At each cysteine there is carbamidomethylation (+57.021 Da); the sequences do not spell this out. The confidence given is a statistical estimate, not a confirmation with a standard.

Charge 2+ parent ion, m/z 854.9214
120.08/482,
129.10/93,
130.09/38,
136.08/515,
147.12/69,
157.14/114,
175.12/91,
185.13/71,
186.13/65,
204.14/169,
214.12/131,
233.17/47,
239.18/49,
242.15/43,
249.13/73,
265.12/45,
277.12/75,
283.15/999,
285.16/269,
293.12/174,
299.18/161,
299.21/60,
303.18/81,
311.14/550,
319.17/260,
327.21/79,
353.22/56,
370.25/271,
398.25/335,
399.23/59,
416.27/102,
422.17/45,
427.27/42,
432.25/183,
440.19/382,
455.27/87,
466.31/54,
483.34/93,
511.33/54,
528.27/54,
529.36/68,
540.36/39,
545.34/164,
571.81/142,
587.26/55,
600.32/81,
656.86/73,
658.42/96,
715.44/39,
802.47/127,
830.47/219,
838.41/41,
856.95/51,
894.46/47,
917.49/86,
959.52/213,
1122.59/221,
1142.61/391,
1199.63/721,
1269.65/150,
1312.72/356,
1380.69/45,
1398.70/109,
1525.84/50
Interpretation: FYEFYEGDILIDGK (prob. 99%)
PTMs: none
Chemical formula: C82H113N15O25
Theoretical neutral mass: 1707.8032 Da
Error: +14.6 ppm
Fragment assignments:
ion	m/z
immonium F	120.08
y1-H2O	129.10
y1-NH3	130.09
immonium Y	136.08
y1	147.12
y2-H2O	186.13
y2	204.14
int EF-CO	249.13
int YE-CO	265.12
int EF	277.12
a2	283.15
int YE	293.12
b2	311.14
y3	319.17
b3-H2O	422.17
y4	432.25
b3	440.19
y5	545.34
b4	587.26
y6	658.42
y8	830.47
y9	959.52
y10	1122.59
y11	1269.65
y12-H2O	1380.69
y12	1398.70

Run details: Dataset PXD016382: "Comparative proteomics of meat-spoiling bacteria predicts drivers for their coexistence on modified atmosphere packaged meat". Sample conditions: material: bacterial cells; medium: meat simulation medium; time: exponential growth phase. The peptides result from digestion with trypsin. Instrument used: Q Exactive HF-X. Fragmentation used: HCD.